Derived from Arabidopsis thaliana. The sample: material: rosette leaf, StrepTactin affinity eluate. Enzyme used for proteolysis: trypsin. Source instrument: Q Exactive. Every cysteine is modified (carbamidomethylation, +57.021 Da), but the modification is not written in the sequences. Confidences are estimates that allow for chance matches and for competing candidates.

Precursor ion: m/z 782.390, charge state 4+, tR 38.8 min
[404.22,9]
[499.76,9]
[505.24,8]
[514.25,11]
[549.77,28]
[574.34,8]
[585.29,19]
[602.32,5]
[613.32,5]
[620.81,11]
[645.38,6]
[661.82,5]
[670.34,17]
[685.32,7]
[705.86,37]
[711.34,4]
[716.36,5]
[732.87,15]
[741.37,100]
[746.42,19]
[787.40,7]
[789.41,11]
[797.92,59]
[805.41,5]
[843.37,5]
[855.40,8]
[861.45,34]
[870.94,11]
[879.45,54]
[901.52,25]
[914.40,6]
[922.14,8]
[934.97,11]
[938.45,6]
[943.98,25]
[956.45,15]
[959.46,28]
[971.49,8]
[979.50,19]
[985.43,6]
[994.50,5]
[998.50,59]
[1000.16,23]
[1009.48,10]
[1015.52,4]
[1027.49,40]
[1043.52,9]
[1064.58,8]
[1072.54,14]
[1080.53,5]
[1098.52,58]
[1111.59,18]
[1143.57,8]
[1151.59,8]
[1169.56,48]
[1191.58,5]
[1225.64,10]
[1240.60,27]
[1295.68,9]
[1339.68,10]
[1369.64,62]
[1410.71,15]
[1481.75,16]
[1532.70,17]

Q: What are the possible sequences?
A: AAIEAFHDTAAAAEYIAANNLHDTAAVASAR
Est. probability: 99%
Other possibilities: nothing close

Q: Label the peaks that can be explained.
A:
m/z 404.22: y4
m/z 574.34: y6
m/z 645.38: y7
m/z 746.42: y8
m/z 861.45: y9
m/z 998.50: y10
m/z 499.76: y10++
m/z 1111.59: y11
m/z 1225.64: y12
m/z 613.32: y12++
m/z 1339.68: y13
m/z 670.34: y13++
m/z 1410.71: y14
m/z 705.86: y14++
m/z 1481.75: y15
m/z 741.37: y15++
m/z 797.92: y16++
m/z 879.45: y17++
m/z 943.98: y18++
m/z 979.50: y19++
m/z 855.40: b8
m/z 956.45: b9
m/z 1027.49: b10
m/z 514.25: b10++
m/z 1098.52: b11
m/z 549.77: b11++
m/z 1169.56: b12
m/z 585.29: b12++
m/z 1240.60: b13
m/z 620.81: b13++
m/z 1369.64: b14
m/z 685.32: b14++
m/z 1532.70: b15
m/z 661.82: y13-NH3++
m/z 732.87: y15-NH3++
m/z 789.41: y16-NH3++
m/z 870.94: y17-NH3++
m/z 934.97: y18-H2O++
m/z 938.45: b9-H2O
m/z 1009.48: b10-H2O
m/z 505.24: b10-H2O++
m/z 1080.53: b11-H2O

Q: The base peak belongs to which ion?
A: m/z 741.37: y15++, the last 15 residues (AANNLHDTAAVASAR), charge 2+.